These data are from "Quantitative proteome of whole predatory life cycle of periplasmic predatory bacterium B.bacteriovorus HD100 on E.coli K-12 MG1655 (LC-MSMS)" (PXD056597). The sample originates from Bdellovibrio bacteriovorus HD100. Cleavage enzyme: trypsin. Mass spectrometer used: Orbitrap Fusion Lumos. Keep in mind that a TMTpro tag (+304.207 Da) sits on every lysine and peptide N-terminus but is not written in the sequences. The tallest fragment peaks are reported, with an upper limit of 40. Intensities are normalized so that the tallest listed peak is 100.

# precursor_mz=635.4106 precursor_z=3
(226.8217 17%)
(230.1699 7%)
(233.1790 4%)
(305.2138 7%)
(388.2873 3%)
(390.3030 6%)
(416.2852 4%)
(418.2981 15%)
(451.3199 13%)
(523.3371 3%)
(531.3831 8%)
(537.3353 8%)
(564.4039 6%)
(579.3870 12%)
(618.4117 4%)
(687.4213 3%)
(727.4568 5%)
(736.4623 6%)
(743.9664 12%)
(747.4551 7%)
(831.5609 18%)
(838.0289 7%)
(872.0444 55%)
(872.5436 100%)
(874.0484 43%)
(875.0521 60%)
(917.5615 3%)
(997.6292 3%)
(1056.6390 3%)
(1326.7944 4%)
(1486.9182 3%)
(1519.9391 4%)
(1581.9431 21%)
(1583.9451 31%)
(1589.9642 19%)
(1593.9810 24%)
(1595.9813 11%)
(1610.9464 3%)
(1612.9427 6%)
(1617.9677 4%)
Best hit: ILSEGLRPGLLK, near certain
Theoretical neutral mass: 1903.2116 Da; Precursor mass error: -0.8 ppm; Cleavages seen: 8 of 11; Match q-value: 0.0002; Protein's organism: Bdellovibrio bacteriovorus; Observed mass: 1903.210 Da; Order not fixed by the main ion series: G5-L6, P8-L10
Fragment ions:
mz,ion
831.5609,y5
418.2981,b1
451.3199,y1
579.3870,y8++
743.9664,y11++
537.3353,b7++
531.3831,b2
305.2138,cleaved tag
747.4551,b4
390.3030,a1
564.4039,y2
727.4568,b11++
416.2852,y5++
618.4117,b3
687.4213,y10++
1486.9182,y11
917.5615,b6
1056.6390,b7-NH3